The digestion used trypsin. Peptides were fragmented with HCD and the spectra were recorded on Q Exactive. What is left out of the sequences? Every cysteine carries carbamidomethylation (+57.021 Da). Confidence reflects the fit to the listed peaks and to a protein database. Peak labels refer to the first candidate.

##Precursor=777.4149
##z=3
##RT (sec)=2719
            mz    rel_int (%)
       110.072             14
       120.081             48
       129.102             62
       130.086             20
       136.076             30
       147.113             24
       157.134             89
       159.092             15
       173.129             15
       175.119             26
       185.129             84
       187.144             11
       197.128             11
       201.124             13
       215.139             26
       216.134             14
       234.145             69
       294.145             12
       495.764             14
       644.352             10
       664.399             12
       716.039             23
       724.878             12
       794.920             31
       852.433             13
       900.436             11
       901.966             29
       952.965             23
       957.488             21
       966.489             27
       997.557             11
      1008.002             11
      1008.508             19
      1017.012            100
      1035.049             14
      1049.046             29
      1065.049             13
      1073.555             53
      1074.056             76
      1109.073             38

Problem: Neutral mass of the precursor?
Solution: Neutral mass = 3 × (m/z − 1.00728) = 2329.223 Da.

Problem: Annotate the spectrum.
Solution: y1-H2O (129.102) | y1-NH3 (130.086) | y1 (147.113) | a2 (157.134) | b2 (185.129) | int(IT-CO) (187.144) | int(IT-H2O) (197.128) | int(IT) (215.139) | y2-H2O (216.134) | y2 (234.145) | y9++ (495.764) | y19+++ (716.039) | y14++ (794.920) | y15++ (852.433) | y16++ (901.966) | y17-H2O++ (957.488) | y17++ (966.489) | y18-H2O++ (1008.002) | y18-NH3++ (1008.508) | y18++ (1017.012) | b19++ (1049.046) | y19-NH3++ (1065.049) | y19++ (1073.555) | y19++ iso1 (1074.056) | y20++ (1109.073)

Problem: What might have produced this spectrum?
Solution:
1. LAITEVDLERAESRLEAAESK [99%]